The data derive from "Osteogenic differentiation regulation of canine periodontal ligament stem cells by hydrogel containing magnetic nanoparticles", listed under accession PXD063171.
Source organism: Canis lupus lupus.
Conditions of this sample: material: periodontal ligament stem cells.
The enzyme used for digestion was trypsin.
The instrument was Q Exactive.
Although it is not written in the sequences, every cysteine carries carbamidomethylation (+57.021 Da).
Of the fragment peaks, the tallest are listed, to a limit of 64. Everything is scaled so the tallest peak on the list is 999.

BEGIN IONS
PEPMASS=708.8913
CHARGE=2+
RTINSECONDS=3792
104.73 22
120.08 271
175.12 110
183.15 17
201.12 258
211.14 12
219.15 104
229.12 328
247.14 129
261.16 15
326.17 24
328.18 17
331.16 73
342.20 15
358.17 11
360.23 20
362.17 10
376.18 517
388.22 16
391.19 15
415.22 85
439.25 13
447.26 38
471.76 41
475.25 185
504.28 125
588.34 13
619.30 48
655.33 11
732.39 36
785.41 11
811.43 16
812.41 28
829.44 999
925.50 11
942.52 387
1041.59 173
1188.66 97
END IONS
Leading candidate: DIFVLPLDLTDR
Probability: 99%
PTMs: none; Calculated mass: 1415.7660 Da; Intensity explained: 97%; Bond coverage: 9 of 11; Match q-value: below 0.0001; Protein: Dehydrogenase/reductase 7 (DHRS7, A0A8C0PGT8); Residues: 104-115; Taxon: Canis lupus; Measured neutral mass: 1415.768 Da; Residues the ladder does not order: D1-I2, T10-D11
Assignments: y7 at 829.44; b3 at 376.18; y8 at 942.52; b2 at 229.12; Imm-F at 120.08; a2 at 201.12; b4 at 475.25; y9 at 1041.59; int FV at 247.14; y4 at 504.28; y1 at 175.12; int FV-CO at 219.15; y10 at 1188.66; y7²⁺ at 415.22; y5 at 619.30; y8²⁺ at 471.76; a4 at 447.26; y6 at 732.39; y7-NH3 at 812.41; int PLD at 326.17; int IFV at 360.23; int LP-CO at 183.15; y7-H2O at 811.43; y3 at 391.19; int LDL at 342.20; int IF at 261.16; int LPLD at 439.25; b5 at 588.34; int LP at 211.14; int PLDLTD at 655.33; y8-NH3 at 925.50; b3-H2O at 358.17